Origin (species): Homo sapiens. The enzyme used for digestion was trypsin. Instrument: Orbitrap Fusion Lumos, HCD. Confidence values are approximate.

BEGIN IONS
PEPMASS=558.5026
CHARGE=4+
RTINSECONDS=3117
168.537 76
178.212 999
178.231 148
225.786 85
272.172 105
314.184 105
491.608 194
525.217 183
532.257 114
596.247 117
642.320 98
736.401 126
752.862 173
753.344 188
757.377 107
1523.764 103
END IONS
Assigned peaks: 525.217 is y4 | 596.247 is y5 +A | 314.184 is b2 +AK[GG] | 752.862 is b12^2+ | 532.257 is y5-64
Best match: AK[GG]LAEQAERYDDMAAC[Carbamidomethyl]M[Oxidation]K
Chance of being right: 60%
Measured neutral mass: 2229.981 Da